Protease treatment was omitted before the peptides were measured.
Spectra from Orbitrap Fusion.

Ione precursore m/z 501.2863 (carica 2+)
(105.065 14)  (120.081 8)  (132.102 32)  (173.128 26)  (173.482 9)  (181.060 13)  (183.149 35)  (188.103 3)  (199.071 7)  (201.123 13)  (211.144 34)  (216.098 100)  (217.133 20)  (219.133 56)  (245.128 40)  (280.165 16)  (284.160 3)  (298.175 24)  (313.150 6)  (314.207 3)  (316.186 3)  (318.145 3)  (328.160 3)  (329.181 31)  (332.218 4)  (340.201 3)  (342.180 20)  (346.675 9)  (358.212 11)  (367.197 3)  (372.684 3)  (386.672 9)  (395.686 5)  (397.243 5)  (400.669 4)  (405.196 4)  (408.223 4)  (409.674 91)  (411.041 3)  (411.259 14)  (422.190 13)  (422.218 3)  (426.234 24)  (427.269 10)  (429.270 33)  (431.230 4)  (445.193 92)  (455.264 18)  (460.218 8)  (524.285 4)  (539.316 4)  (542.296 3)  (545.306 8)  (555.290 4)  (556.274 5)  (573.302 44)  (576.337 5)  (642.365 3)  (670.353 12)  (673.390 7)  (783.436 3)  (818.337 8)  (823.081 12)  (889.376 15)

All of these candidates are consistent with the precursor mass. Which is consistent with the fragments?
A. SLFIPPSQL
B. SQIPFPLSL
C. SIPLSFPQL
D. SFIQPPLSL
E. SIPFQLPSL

B, peptide SQIPFPLSL.

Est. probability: 99%
Fragment matches:
132.102: y1
219.133: y2
332.218: y3
429.270: y4
576.337: y5
673.390: y6
216.098: b2
329.181: b3
426.234: b4
573.302: b5
670.353: b6
783.436: b7
201.123: y2-H2O
314.207: y3-H2O
411.259: y4-H2O
199.071: b2-NH3
408.223: b4-H2O
555.290: b5-H2O
556.274: b5-NH3
188.103: a2
545.306: a5
280.165: internal-PLS-H2O
298.175: internal-PLS
342.180: internal-PFP
358.212: internal-IPF
455.264: internal-IPFP
542.296: internal-PFPLS
120.081: imm. F